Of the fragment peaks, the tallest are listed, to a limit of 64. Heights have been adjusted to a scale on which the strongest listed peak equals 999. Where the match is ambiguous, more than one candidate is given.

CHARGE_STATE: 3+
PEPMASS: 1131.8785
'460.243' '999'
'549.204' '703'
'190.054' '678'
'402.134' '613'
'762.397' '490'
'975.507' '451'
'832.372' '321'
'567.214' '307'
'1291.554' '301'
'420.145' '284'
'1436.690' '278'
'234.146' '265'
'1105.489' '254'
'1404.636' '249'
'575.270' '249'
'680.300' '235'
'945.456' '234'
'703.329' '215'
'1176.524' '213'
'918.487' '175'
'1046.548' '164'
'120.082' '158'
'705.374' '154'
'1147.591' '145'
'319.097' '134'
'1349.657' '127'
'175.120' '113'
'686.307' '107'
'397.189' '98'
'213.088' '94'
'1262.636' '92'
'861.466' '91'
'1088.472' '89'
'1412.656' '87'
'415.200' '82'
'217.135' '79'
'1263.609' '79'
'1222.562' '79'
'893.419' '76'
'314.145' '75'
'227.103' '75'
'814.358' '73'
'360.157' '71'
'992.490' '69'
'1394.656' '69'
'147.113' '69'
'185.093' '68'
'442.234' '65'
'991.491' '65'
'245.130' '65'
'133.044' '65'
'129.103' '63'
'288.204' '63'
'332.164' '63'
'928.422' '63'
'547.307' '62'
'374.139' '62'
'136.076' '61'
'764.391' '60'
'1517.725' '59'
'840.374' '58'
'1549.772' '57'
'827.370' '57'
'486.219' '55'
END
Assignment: FATSFGASAAVC[Carbamidomethyl]ELPFSTISSDTAGGVGGTC[Carbamidomethyl]VLR
Confidence: 90%
Calculated monoisotopic mass: 3392.6017 Da
Intensity explained: 27%
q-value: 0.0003
Identified fragments:
ion	m/z
imm F	120.082
imm C(cam)	133.044
y1	175.120
y2	288.204
internal PFS	332.164
y4	547.307
y6	705.374
y7	762.397
y8	861.466
b10-H2O	893.419
y9	918.487
y10	975.507
y20^2+	991.491
b11-H2O	992.490
y11	1046.548
y12	1147.591
y14	1349.657
b14-H2O	1394.656
b14	1412.656
y15	1436.690
y16	1549.772

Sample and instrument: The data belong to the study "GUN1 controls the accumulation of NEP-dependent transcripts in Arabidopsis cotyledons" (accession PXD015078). The sample was prepared from Arabidopsis thaliana. Conditions of this sample: strain: Col-0; genotype: wild type; material: seedlings (cotyledons); treatment: none (no lincomycin); time: 6 days after sowing; extract: soluble protein fraction. Digested with trypsin. MS instrument: Q Exactive.